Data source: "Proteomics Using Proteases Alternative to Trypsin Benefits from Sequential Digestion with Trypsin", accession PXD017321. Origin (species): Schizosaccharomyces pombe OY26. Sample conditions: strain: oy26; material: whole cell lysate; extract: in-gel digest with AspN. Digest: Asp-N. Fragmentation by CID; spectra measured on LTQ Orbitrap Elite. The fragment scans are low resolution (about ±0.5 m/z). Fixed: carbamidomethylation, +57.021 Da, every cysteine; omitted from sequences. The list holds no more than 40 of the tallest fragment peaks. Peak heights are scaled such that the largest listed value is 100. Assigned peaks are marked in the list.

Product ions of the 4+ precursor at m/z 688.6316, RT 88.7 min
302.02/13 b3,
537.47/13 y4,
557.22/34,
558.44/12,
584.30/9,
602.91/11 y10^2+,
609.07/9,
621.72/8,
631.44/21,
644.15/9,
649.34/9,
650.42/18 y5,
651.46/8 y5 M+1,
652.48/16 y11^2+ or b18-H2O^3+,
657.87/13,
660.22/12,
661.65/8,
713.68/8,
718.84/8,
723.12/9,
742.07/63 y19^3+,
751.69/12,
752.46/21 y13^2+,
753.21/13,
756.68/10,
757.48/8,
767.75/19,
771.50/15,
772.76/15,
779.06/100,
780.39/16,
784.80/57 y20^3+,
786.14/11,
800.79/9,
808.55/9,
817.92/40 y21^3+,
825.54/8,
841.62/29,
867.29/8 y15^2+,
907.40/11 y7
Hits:
* DDAVQSFQKTKEAVALLKEIKAYR: 0.99
Calculated monoisotopic mass: 2750.4967 Da
Share of listed intensity explained: 38%
Backbone bonds with an ion: 9 of 23
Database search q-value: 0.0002